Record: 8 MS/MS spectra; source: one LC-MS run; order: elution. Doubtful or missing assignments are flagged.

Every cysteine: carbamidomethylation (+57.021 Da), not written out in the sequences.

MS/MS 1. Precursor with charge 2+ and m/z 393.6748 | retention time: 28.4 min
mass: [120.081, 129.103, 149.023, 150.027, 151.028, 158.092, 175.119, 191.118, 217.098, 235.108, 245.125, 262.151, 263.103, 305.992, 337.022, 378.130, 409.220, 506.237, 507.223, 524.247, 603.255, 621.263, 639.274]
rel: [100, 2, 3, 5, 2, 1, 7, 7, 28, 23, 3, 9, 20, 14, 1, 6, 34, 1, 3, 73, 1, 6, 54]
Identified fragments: y1 +R 175.119 | y2 +S 262.151 | y3 +F 409.220 | y4 +D 524.247 | y5 +D 639.274 | b2 +FD 263.103 | b3 +D 378.130 | y1-NH3 158.092 | y2-NH3 245.125 | y4-H2O 506.237 | y4-NH3 507.223 | y5-H2O 621.263 | a2 235.108 | imm F 120.081
Peptide: FDDFSR
Conf.: very high, 99%
Formula: C35H47N9O12
Calculated monoisotopic mass: 785.3344 Da
Error: +0.8 ppm
Share of listed intensity explained: 84%

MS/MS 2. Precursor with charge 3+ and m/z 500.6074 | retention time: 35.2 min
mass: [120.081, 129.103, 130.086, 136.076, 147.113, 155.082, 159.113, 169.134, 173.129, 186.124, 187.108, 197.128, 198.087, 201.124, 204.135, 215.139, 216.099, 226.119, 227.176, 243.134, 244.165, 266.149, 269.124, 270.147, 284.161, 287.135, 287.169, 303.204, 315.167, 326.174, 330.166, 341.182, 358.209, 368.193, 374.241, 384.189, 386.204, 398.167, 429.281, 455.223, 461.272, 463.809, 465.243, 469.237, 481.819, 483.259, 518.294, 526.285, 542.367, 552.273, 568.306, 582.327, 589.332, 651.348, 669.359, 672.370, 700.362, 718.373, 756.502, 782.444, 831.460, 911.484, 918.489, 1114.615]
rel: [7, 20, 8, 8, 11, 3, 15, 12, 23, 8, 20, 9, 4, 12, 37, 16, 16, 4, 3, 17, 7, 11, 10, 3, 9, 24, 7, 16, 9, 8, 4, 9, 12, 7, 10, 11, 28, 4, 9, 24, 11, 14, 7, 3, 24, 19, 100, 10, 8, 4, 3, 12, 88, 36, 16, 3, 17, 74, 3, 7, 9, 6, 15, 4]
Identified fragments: y1 +K 147.113 | y2 +G 204.135 | y3 +V 303.204 | y4 +A 374.241 | y5 +S 461.272 | y6 +G 518.294 | y7 +A 589.332 | y8 +E 718.373 | y9 +I 831.460 | y10 +S 918.489 | y12 +PV 1114.615 | b2 +VS 187.108 | b4 +GA 315.167 | b5 +A 386.204 | b6 +P 483.259 | b7 +V 582.327 | b8 +S 669.359 | b9 +I 782.444 | b10 +E 911.484 | y1-H2O 129.103 | y1-NH3 130.086 | y2-H2O 186.124 | y8-H2O 700.362 | b3-H2O 226.119 | b5-H2O 368.193 | b6-H2O 465.243 | b8-H2O 651.348 | a2 159.113 | a5 358.209 | internal-PV-CO 169.134 | internal-SI-CO 173.129 | internal-PV 197.128 | internal-SGA-H2O 198.087 | internal-SI 201.124 | internal-IE-CO 215.139 | internal-SGA 216.099 | internal-IE 243.134 | internal-PVS-H2O 266.149 | internal-PVS 284.161 | internal-SGAA 287.135 | internal-SIE 330.166 | internal-PVSIE 526.285
Peptide: VSGAAPVSIEAGSAVGK
Conf.: very high, 99%
Formula: C64H110N18O23
Calculated monoisotopic mass: 1498.7991 Da
Error: +0.8 ppm
Share of listed intensity explained: 82%

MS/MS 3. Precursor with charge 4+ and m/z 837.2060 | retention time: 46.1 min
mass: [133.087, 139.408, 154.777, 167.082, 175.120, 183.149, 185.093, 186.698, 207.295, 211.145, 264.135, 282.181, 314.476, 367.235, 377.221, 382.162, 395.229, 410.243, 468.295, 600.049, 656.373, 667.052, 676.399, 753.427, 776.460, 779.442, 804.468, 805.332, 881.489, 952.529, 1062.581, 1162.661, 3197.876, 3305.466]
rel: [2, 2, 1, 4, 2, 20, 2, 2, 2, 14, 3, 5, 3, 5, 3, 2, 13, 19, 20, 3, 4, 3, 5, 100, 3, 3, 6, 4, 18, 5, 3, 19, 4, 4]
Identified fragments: y1 +R 175.120 | y4 +PPV 468.295 | y6 +ST 656.373 | y7 +P 753.427 | y7^2+ 377.221 | y8 +Q 881.489 | y9 +A 952.529 | y11 +PL 1162.661 | internal-PS-H2O 167.082 | internal-PL-CO 183.149 | internal-PS 185.093 | internal-PL 211.145 | internal-PLA 282.181 | internal-PSPL 395.229 | internal-PQAL 410.243
Peptide: GSVPSPSPRPQALDATQVPSPLPLAQPSTPPVR as its M+1 isotope
Conf.: low, 60%

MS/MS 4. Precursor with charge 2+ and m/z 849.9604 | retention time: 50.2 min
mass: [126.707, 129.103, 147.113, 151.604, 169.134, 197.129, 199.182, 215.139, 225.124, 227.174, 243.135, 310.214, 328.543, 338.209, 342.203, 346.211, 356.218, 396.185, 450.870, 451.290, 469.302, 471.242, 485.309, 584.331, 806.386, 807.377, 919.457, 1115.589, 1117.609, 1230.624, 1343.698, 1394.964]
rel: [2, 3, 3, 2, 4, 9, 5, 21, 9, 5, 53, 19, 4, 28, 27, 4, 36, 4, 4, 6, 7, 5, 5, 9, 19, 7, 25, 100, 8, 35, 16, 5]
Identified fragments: y1 +K 147.113 | y3 +AQ 346.211 | y7 806.386 | y8 +L 919.457 | y10 +PV 1115.589 | y11 +D 1230.624 | y12 +L 1343.698 | b2 +EL 243.135 | b3 +I 356.218 | b4 +L 469.302 | b5 +D 584.331 | y1-H2O 129.103 | b2-H2O 225.124 | b3-H2O 338.209 | b4-H2O 451.290 | a2 215.139 | internal-PV-CO 169.134 | internal-PV 197.129 | internal-LI-CO 199.182 | internal-LI 227.174 | internal-PVL 310.214 | internal-ILD 342.203
Peptide: ELILDPVLSNMQAQK
Conf.: very high, 99%
Formula: C74H127N19O24S
Calculated monoisotopic mass: 1697.9022 Da
Error: +2.4 ppm
Share of listed intensity explained: 90%

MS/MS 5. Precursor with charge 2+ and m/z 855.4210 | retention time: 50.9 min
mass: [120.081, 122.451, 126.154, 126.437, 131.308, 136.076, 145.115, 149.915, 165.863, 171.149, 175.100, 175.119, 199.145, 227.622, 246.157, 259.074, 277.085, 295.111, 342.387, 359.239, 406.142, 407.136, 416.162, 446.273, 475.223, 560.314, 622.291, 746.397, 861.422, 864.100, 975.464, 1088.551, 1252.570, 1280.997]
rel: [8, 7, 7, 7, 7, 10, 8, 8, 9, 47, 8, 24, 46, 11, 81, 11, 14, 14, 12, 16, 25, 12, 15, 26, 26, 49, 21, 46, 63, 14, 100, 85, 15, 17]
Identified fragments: y1 +R 175.119 | y2 +A 246.157 | y3 +I 359.239 | y4 +S 446.273 | y5 +N 560.314 | y6 +W 746.397 | y7 +D 861.422 | y8 +N 975.464 | y9 +L 1088.551 | b2 +VV 199.145 | b4 +EM(ox) 475.223 | b5 +F 622.291 | a2 171.149 | internal-EM(ox)-H2O 259.074 | internal-EM(ox) 277.085 | internal-M(ox)F 295.111 | imm F 120.081
Peptide: VVEM(ox)FLNDWNSIAR
Conf.: very high, 99%
Formula: C76H116N20O23S
Calculated monoisotopic mass: 1708.8243 Da
Error: +1.8 ppm
Share of listed intensity explained: 78%

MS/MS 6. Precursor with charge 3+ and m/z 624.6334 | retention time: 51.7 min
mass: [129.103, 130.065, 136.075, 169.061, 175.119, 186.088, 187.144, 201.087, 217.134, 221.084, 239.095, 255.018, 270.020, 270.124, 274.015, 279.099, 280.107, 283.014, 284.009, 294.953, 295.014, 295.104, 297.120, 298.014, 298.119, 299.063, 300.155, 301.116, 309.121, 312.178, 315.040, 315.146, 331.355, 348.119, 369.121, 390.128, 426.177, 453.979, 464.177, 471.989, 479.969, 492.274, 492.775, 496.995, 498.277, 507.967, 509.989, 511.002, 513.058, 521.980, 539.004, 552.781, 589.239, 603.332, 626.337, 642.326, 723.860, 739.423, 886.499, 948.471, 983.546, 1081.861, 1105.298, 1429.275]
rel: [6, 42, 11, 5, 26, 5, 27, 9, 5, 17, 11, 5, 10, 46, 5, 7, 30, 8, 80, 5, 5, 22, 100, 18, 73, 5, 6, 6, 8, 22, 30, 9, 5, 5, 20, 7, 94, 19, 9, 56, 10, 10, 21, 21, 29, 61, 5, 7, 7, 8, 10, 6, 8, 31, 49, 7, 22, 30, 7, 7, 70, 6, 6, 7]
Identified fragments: y1 +R 175.119 | y2 +H 312.178 | y4 +SV 498.277 | y5 +Q 626.337 | y6 +L 739.423 | y7 +F 886.499 | y8 +P 983.546 | y8^2+ 492.274 | y11^2+ +DAN 642.326 | y12^2+ +Y 723.860 | b2 +(pyro)-QW 298.119 | b3 +Q 426.177 | b4 +Y 589.239 | b2-H2O 280.107 | a2 270.124 | internal-AN 186.088 | internal-YD 279.099 | internal-DAN 301.116 | internal-WQ 315.146 | internal-YDAN 464.177 | imm Y 136.075
Peptide: (pyro)-QWQYDANPFLQSVHR
Conf.: very high, 99%
Formula: C86H118N24O24
Calculated monoisotopic mass: 1870.8751 Da
Error: +1.8 ppm
Share of listed intensity explained: 43%

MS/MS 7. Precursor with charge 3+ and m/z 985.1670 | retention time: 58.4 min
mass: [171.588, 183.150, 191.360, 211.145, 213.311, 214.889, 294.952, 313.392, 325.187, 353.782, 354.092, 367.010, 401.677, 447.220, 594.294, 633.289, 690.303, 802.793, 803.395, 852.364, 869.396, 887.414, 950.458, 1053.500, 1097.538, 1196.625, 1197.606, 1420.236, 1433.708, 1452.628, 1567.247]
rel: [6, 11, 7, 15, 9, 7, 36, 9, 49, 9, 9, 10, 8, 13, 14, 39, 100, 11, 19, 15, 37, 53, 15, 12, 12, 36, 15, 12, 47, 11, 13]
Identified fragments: y4 447.220 | y6 +GE 633.289 | y7 +G 690.303 | y8 +L 803.395 | y9 +F 950.458 | y14 1433.708 | b9 887.414 | b11 +PI 1097.538 | b12 +V 1196.625 | b9-H2O 869.396 | internal-PI-CO 183.150 | internal-PI 211.145 | internal-PLN 325.187 | internal-PLNPGD 594.294
Peptide: GTAETDQLAPIVPLNPGDLTFLGGEDGQK
Conf.: high, 90%
Formula: C129H205N33O46
Calculated monoisotopic mass: 2952.4716 Da
Error: +2.5 ppm
Share of listed intensity explained: 70%

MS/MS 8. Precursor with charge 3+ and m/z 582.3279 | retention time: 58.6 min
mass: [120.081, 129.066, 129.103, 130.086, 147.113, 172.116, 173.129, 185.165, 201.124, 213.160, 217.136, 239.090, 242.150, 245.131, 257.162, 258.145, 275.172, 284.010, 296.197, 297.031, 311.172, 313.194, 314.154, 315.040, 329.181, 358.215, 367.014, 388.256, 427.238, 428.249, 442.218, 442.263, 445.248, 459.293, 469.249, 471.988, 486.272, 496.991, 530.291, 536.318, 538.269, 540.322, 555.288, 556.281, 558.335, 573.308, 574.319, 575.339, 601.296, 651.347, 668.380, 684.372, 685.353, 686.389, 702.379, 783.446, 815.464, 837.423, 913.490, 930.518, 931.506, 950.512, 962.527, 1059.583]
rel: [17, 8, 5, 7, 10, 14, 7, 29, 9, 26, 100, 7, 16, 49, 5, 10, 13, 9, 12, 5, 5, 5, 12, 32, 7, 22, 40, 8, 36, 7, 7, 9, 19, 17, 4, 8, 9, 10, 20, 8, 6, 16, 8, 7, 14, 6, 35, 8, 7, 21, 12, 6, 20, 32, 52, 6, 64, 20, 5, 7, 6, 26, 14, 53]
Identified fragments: y1 +K 147.113 | y2 +Q 275.172 | y3 +I 388.256 | y4 +A 459.293 | y5 +D 574.319 | y6 +Q 702.379 | y7 +L 815.464 | y8 +F 962.527 | y9 +P 1059.583 | y9^2+ 530.291 | b2 +ML 245.131 | b3 +L 358.215 | b4 +S 445.248 | b5 +L 558.335 | b6 +Q 686.389 | b7 +P 783.446 | b8 +F 930.518 | y1-H2O 129.103 | y1-NH3 130.086 | y2-H2O 257.162 | y2-NH3 258.145 | y4-NH3 442.263 | y6-H2O 684.372 | y6-NH3 685.353 | b4-H2O 427.238 | b5-H2O 540.322 | b6-H2O 668.380 | b8-NH3 913.490 | a2 217.136 | internal-LS-CO 173.129 | internal-LS 201.124 | internal-LQ 242.150 | internal-SLQ-H2O 311.172 | internal-SLQ 329.181 | internal-LQPF 486.272 | internal-PFLQD 601.296 | imm F 120.081
Peptide: MLLSLQPFLQDAIQK
Conf.: very high, 99%
Formula: C80H133N19O22S
Calculated monoisotopic mass: 1743.9593 Da
Error: +1.5 ppm
Share of listed intensity explained: 68%

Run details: Material from Homo sapiens was analysed. The sample was digested using trypsin. Precursor fragmentation: HCD.